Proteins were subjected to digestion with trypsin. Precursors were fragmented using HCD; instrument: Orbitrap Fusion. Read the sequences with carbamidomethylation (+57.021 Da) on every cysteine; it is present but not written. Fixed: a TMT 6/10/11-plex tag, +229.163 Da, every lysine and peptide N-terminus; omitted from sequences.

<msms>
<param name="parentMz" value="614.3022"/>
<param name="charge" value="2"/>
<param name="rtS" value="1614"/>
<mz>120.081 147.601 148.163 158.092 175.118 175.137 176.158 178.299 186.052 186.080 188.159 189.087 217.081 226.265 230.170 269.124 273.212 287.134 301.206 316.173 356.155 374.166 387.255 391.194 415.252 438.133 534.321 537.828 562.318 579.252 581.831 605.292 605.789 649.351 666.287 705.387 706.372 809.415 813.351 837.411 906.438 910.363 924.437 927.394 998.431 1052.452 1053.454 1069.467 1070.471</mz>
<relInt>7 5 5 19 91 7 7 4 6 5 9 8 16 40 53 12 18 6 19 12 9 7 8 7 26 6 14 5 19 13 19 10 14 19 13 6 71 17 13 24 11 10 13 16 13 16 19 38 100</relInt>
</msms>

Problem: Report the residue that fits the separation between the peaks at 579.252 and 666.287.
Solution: Delta = 87.035; match: serine (S) (residue mass 87.032).

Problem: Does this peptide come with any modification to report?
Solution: No, none.

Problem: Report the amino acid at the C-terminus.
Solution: Arginine, R.

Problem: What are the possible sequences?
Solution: ANFSGMSER
Estimated probability: 0.99

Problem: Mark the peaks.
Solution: 175.12 y1 +R, 391.19 y3 +SE, 579.25 y5 +GM, 666.29 y6 +S, 813.35 y7 +F, 927.39 y8 +N, 301.21 b1 +A, 415.25 b2 +N, 562.32 b3 +F, 649.35 b4 +S, 706.37 b5 +G, 837.41 b6 +M, 924.44 b7 +S, 158.09 y1-NH3, 287.13 y2-NH3, 374.17 y3-NH3, 910.36 y8-NH3, 906.44 b7-H2O, 273.21 a1, 387.26 a2, 534.32 a3, 809.42 a6, 605.29 p-H2O++, 605.79 p-NH3++, 189.09 int. SE-CO, 217.08 int. SE, 120.08 imm. F, 230.17 whole tag